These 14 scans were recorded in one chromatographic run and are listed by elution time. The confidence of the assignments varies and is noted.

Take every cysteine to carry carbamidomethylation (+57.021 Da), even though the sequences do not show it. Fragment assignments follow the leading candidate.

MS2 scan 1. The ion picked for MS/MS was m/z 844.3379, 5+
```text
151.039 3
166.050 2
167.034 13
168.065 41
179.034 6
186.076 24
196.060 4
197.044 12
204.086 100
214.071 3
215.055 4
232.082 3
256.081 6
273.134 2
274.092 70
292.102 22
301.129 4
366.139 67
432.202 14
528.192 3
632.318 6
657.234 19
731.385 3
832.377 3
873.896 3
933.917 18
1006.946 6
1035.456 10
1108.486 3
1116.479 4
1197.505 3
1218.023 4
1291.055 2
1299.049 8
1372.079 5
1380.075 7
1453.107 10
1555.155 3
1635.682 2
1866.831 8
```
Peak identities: 168.065 [ox HexNAc-2H2O]; 186.076 [ox HexNAc-H2O]; 204.086 [ox HexNAc]; 273.134 [a2]; 274.092 [ox NeuAc-H2O]; 292.102 [ox NeuAc]; 301.129 [b2]; 366.139 [ox HexHexNAc]; 432.202 [y3]; 528.192 [ox Hex2HexNAc]; 632.318 [y5]; 657.234 [ox HexHexNAcNeuAc]; 731.385 [y6]; 832.377 [Y0²⁺]; 933.917 [Y1²⁺]; 1006.946 [Y1+Fuc²⁺]; 1035.456 [Y2²⁺]; 1108.486 [Y2+Fuc²⁺]; 1116.479 [b10-NH3]; 1197.505 [Y4²⁺]; 1866.831 [Y1]
Candidate: HYTN[Glycan:HexNAc5Hex5Fuc1NeuAc2]SSQDVTVPCR (probable)
PTMs: an N-glycan of composition HexNAc5Hex5Fuc1NeuAc2 on N4 | Formula: C166H265N29O95S | Bond coverage: 4 of 13

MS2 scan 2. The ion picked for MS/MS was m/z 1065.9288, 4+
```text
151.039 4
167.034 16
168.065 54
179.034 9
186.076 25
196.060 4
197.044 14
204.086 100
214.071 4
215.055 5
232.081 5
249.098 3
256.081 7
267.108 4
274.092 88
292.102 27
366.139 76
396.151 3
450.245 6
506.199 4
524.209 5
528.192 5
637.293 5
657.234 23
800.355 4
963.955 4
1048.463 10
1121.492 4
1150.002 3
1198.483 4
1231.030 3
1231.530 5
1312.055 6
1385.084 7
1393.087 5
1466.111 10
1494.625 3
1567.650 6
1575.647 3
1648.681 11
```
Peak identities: 168.065 [ox HexNAc-2H2O]; 186.076 [ox HexNAc-H2O]; 204.086 [ox HexNAc]; 249.098 [b2-H2O]; 267.108 [b2]; 274.092 [ox NeuAc-H2O]; 292.102 [ox NeuAc]; 366.139 [ox HexHexNAc]; 396.151 [b3]; 450.245 [y3]; 506.199 [b5-H2O]; 524.209 [b5]; 528.192 [ox Hex2HexNAc]; 637.293 [b6]; 657.234 [ox HexHexNAcNeuAc]; 800.355 [b7]; 1048.463 [Y1²⁺]; 1121.492 [Y1+Fuc²⁺]; 1150.002 [Y2²⁺]; 1231.030 [Y3²⁺]; 1231.530 [Y3²⁺ M+1]; 1312.055 [Y4²⁺]; 1393.087 [Y5²⁺]
Candidate: EHEGAIYPDNTTDFQR with an N-glycan of about 2368 Da, composition not settled (probable)

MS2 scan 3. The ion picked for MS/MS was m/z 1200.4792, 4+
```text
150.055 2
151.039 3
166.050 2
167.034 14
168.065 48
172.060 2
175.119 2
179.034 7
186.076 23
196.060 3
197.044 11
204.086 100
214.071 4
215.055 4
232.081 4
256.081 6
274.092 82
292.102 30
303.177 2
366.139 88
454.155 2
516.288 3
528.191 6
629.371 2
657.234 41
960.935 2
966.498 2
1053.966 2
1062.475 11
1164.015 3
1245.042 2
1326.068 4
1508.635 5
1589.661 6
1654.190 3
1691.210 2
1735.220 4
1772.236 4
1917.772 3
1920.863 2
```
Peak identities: 168.065 [ox HexNAc-2H2O]; 175.119 [y1]; 186.076 [ox HexNAc-H2O]; 204.086 [ox HexNAc]; 274.092 [ox NeuAc-H2O]; 292.102 [ox NeuAc]; 303.177 [y2]; 366.139 [ox HexHexNAc]; 516.288 [y4]; 528.191 [ox Hex2HexNAc]; 629.371 [y5]; 657.234 [ox HexHexNAcNeuAc]; 960.935 [Y0²⁺]; 966.498 [y8]; 1062.475 [Y1²⁺]; 1164.015 [Y2²⁺]; 1245.042 [Y3²⁺]; 1326.068 [Y4²⁺]; 1920.863 [Y0]
Candidate: QNQCFYNSSYLNVQR with an N-glycan of about 2878 Da, composition not settled (probable)

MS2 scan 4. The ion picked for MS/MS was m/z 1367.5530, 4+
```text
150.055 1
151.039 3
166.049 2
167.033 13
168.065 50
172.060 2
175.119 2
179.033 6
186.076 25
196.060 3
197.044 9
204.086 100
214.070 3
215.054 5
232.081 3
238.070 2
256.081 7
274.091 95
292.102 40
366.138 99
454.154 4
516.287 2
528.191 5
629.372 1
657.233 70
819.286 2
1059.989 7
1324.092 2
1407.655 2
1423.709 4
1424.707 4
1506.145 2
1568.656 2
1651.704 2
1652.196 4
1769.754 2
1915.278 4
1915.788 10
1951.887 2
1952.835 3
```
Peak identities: none
Candidate: no reliable match

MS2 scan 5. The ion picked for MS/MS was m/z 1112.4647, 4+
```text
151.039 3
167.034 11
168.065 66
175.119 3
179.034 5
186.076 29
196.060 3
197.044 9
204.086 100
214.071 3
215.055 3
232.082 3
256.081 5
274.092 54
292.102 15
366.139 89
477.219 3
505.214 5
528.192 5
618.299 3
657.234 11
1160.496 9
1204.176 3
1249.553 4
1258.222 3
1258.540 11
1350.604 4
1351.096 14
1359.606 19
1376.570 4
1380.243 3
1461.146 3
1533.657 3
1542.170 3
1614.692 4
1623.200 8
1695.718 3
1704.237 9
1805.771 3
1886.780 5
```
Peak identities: none
Candidate: unidentified

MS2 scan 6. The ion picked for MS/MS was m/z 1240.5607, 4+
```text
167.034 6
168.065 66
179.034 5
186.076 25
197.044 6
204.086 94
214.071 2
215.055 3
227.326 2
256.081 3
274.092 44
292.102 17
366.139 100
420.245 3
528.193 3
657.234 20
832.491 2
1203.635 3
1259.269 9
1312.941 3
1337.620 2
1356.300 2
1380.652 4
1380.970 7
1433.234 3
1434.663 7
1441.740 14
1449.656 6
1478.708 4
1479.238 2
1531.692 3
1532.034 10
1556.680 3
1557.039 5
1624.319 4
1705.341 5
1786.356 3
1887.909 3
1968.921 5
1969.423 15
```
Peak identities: none
Candidate: no confident match

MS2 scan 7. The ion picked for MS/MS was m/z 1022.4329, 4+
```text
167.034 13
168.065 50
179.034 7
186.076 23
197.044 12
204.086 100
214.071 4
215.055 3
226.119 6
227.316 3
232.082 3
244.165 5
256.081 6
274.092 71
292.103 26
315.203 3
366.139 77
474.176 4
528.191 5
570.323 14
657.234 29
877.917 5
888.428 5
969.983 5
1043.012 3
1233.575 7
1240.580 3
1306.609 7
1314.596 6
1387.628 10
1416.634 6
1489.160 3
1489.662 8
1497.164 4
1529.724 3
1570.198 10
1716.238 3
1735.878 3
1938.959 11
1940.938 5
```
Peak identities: none
Candidate: unknown

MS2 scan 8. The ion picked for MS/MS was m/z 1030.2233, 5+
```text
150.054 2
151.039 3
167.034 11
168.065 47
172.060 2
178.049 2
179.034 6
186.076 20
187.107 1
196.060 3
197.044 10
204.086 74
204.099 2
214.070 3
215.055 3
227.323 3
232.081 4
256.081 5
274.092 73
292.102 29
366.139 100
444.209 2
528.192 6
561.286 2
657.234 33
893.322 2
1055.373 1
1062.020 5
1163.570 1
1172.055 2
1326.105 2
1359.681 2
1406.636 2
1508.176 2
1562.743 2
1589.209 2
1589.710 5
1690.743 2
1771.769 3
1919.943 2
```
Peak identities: 168.065 [ox HexNAc-2H2O]; 186.076 [ox HexNAc-H2O]; 187.107 [b2]; 204.086 [ox HexNAc]; 274.092 [ox NeuAc-H2O]; 292.102 [ox NeuAc]; 366.139 [ox HexHexNAc]; 444.209 [b4]; 528.192 [ox Hex2HexNAc]; 657.234 [ox HexHexNAcNeuAc]; 1062.020 [Y1²⁺]; 1163.570 [Y2²⁺]; 1406.636 [Y5²⁺]; 1562.743 [b13]; 1919.943 [Y0]
Candidate: SVQEIQATFFYFTPN[Glycan:HexNAc6Hex7NeuAc3]K selected as M+1 (probable)
PTMs: an N-glycan of composition HexNAc6Hex7NeuAc3 on N15 | Formula: C214H329N29O115 | Bond coverage: 3 of 15

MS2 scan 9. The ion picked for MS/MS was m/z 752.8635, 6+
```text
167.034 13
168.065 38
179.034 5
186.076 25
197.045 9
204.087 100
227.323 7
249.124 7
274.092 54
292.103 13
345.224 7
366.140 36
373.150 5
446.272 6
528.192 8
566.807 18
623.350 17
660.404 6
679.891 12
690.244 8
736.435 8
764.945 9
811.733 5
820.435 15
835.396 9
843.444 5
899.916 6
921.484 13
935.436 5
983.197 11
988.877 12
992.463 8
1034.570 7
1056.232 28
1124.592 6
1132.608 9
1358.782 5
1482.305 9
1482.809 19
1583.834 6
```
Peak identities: 168.065 [ox HexNAc-2H2O]; 186.076 [ox HexNAc-H2O]; 204.087 [ox HexNAc]; 274.092 [ox NeuAc-H2O]; 292.103 [ox NeuAc]; 345.224 [y3]; 366.140 [ox HexHexNAc]; 446.272 [y4]; 528.192 [ox Hex2HexNAc]; 566.807 [b10²⁺]; 623.350 [b11²⁺]; 660.404 [y6]; 679.891 [b12²⁺]; 736.435 [b13²⁺]; 764.945 [b14²⁺]; 820.435 [y7]; 921.484 [y8]; 1034.570 [y9]; 1056.232 [Y1³⁺]; 1132.608 [b10]; 1358.782 [b12]; 1482.305 [Y0²⁺]; 1482.809 [Y0²⁺ M+1]; 1583.834 [Y1²⁺]
Candidate: LSLHRPALEDLLLGSEAN[Glycan:HexNAc3Hex4NeuAc1]LTCTLTGLR (probable)
PTMs: an N-glycan of composition HexNAc3Hex4NeuAc1 on N18 | Formula: C187H315N41O84S | Bond coverage: 11 of 26

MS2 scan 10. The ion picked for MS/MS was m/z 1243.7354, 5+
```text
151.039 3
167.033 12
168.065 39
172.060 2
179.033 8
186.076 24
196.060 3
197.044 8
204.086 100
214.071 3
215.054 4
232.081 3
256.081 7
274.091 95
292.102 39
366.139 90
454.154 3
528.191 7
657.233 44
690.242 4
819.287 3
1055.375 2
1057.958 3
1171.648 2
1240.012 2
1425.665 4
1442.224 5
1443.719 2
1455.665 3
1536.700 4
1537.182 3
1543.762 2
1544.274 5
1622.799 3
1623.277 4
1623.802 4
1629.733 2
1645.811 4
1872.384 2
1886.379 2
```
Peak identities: none
Candidate: not identified

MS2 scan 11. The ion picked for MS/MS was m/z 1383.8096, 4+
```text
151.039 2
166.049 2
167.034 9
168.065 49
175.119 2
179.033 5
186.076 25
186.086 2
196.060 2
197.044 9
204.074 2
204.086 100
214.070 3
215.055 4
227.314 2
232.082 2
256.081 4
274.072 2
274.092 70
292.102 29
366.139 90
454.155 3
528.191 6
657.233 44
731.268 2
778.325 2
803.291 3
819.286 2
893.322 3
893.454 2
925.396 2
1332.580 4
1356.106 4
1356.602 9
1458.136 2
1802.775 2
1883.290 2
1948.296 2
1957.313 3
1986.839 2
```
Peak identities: none
Candidate: unidentified

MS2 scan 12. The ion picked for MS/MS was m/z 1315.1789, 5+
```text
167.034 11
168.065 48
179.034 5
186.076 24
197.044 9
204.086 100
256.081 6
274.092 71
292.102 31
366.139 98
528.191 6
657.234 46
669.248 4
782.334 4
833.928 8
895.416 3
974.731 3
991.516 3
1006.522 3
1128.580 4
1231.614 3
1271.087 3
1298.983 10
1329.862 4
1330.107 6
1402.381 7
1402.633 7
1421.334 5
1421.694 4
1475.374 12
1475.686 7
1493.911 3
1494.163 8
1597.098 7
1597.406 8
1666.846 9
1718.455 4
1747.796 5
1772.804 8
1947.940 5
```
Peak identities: none
Candidate: none found

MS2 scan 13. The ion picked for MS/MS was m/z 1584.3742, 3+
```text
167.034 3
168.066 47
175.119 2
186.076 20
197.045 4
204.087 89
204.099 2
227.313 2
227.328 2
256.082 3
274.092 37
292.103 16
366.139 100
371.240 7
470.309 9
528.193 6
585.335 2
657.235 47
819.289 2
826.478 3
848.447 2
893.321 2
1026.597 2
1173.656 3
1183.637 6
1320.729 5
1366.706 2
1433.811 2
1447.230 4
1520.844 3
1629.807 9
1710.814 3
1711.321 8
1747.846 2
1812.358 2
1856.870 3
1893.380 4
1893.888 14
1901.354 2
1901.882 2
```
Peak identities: 168.066 [ox HexNAc-2H2O]; 175.119 [y1]; 186.076 [ox HexNAc-H2O]; 204.087 [ox HexNAc]; 366.139 [ox HexHexNAc]; 371.240 [y3]; 470.309 [y4]; 528.193 [ox Hex2HexNAc]; 585.335 [y5]; 826.478 [y7]; 1026.597 [y9]; 1173.656 [y10]; 1183.637 [Y1²⁺]; 1320.729 [y11]; 1433.811 [y12]; 1447.230 [Y4²⁺]; 1520.844 [y13]
Candidate: VSNQTLSLFFTVLQDVPVR carrying about 2588 Da of N-glycan of unsettled composition (probable)

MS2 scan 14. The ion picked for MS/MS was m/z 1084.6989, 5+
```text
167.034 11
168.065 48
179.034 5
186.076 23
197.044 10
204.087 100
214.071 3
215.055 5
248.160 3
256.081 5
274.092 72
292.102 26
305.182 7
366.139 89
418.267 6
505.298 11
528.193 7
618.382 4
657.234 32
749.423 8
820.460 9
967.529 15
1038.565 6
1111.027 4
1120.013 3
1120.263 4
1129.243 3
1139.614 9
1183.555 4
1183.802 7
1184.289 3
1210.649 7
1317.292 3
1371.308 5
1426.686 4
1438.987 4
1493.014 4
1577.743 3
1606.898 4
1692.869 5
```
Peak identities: none
Candidate: no peptide assigned

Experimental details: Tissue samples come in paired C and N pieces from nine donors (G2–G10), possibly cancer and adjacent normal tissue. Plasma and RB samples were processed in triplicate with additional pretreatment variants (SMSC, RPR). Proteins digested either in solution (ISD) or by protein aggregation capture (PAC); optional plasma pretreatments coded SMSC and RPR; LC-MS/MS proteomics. The sample: material: plasma. Proteins were cut into peptides with trypsin. Dissociation method: HCD.